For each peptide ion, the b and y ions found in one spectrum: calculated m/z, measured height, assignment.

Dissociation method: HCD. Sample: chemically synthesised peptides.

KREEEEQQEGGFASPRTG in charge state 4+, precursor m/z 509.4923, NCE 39
177.087 4 y2
215.624 21 y4++
259.140 7 y5++
285.203 3 b2
333.188 11 y3
336.669 2 b5++
401.190 7 b6++
430.241 100 y4
465.220 18 b7++
517.273 76 y5
529.249 15 b8++
543.289 4 b4
588.310 62 y6
593.770 5 b9++
620.294 1 b16+++
622.281 7 b10++
650.792 11 b11++
672.331 7 b5
724.326 3 b12++
735.378 5 y7
792.400 5 y8
801.374 9 b6
849.421 5 y9
929.432 7 b7
1057.491 2 b8
1300.576 2 b11

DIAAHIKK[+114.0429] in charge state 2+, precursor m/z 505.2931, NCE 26
229.118 41 b2
261.156 29 y1
300.155 32 b3
320.200 14 y4++
355.719 16 y5++
371.193 8 b4
389.251 25 y2
391.238 100 y6++
447.780 21 y7++
502.335 30 y3
508.251 16 b5
621.336 17 b6
639.394 51 y4
710.431 44 y5
749.430 6 b7
781.468 61 y6

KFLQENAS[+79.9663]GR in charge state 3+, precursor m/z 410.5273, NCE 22
175.119 10 y1
232.140 42 y2
235.592 30 y4++
259.160 20 b4++
276.171 27 b2
292.613 14 y5++
323.682 15 b5++
380.703 10 b6++
389.255 100 b3
399.139 62 y3
416.222 7 b7++
421.164 12 y7++
470.176 37 y4
517.313 63 b4
584.219 46 y5
646.356 52 b5
713.261 19 y6
760.399 31 b6

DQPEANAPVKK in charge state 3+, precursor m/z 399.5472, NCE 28
147.113 10 y1
236.168 6 y4++
244.093 30 b2
271.687 1 y5++
275.208 11 y2
364.227 4 y7++
374.276 2 y3
428.748 5 y8++
471.329 25 y4
477.274 100 y9++
542.366 9 y5
656.409 10 y6
727.446 38 y7
856.489 24 y8

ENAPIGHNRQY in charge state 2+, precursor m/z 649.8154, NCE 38
182.081 2 y1
244.093 43 b2
310.140 2 y2
315.130 10 b3
359.175 9 y5++
387.686 14 y6++
444.228 8 y7++
466.241 8 y3
492.754 34 y8++
495.249 1 b9++
528.273 7 y9++
559.279 2 b10++
580.284 27 y4
717.343 25 y5
774.364 100 y6
887.448 35 y7
984.501 77 y8
1055.538 11 y9

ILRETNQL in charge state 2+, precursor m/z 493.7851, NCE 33
132.102 21 y1
227.175 9 b2
260.160 4 y2
307.187 4 b5++
364.208 18 b6++
383.277 18 b3
428.238 8 b7++
512.319 14 b4
613.367 32 b5
727.410 100 b6
760.395 23 y6
855.468 31 b7
873.479 21 y7